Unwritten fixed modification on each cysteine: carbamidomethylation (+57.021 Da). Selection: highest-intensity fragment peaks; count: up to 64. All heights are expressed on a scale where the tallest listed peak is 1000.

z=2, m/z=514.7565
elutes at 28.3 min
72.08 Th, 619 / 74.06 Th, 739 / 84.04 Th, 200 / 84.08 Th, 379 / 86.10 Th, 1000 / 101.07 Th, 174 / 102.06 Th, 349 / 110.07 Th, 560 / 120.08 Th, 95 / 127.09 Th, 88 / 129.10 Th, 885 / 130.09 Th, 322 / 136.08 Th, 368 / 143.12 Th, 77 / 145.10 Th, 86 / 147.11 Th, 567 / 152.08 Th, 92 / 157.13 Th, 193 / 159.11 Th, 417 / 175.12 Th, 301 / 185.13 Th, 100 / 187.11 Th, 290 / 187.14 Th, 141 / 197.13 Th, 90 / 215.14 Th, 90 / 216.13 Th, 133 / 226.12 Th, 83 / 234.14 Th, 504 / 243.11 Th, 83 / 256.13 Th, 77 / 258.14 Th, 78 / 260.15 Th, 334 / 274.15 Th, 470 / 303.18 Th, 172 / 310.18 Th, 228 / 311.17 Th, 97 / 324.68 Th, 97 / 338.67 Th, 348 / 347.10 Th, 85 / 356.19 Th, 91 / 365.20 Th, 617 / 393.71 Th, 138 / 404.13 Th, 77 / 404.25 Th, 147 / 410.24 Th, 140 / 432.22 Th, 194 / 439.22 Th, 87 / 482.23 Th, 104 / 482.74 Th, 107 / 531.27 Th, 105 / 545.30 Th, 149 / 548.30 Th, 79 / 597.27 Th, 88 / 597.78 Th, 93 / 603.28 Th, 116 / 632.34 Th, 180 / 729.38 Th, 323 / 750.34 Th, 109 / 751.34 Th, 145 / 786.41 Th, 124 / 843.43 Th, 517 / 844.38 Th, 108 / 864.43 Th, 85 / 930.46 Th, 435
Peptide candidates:
1. LANQYYEK, 75%
2. anything else, 25%
Observed mass: 1027.498 Da
Annotation: Imm-E-H2O at 84.04, Imm-K-NH3 at 84.08, Imm-L/I at 86.10, Imm-Q at 101.07, Imm-E at 102.06, y1-H2O+ at 129.10, y1-NH3+ at 130.09, Imm-Y at 136.08, y1+ at 147.11, a2+ at 157.13, b2+ at 185.13, y2-H2O+ at 258.14, y3+ at 439.22, y6+ at 844.38
Probable second peptide in the scan: VSGGPSLEQR [z=2] - y1+ at 175.12, b2+ at 187.11, y2+ at 303.18, y3+ at 432.22, y4+ at 545.30, y5+ at 632.34, y6+ at 729.38, y7+ at 786.41, y8+ at 843.43, y9+ at 930.46

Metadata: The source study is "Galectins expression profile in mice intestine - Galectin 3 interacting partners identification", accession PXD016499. Source species: Mus musculus. Sample details: strain: C57BL/6; material: jejunum enterocytes. Digestion of the proteins employed trypsin. Peptide fragmentation: HCD.